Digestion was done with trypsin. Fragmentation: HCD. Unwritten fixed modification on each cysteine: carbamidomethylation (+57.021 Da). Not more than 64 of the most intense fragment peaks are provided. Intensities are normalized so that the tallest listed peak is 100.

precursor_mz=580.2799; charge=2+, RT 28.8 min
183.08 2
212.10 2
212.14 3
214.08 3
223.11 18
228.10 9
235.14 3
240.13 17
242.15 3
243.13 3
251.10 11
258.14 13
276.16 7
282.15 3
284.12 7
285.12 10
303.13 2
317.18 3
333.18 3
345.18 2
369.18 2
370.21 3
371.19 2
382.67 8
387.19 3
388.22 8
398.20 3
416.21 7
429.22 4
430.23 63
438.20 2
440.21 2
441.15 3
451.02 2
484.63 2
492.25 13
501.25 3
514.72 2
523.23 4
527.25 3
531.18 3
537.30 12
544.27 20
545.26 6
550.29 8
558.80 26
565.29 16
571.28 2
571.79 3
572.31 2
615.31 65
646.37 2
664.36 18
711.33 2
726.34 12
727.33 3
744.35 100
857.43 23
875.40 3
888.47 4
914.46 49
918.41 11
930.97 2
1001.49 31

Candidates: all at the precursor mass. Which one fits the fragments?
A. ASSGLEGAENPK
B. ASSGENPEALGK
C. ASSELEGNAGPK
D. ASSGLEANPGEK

The answer is D. The counts of b and y ions that match are 10 for A, 6 for B, 3 for C and 14 for D.

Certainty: 99%
Fragment annotation:
mz,ion
276.16,y2
333.18,y3
430.23,y4
544.27,y5
615.31,y6
744.35,y7
857.43,y8
429.22,y8++
914.46,y9
1001.49,y10
501.25,y10++
303.13,b4
416.21,b5
545.26,b6
258.14,y2-H2O
726.34,y7-H2O
727.33,y7-NH3
492.25,y10-H2O++
228.10,b3-H2O
285.12,b4-H2O
398.20,b5-H2O
527.25,b6-H2O
388.22,a5
571.28,parent-H2O++
212.10,int. NP
243.13,int. LE
284.12,int. PGE
371.19,int. GLEA
387.19,int. SGLE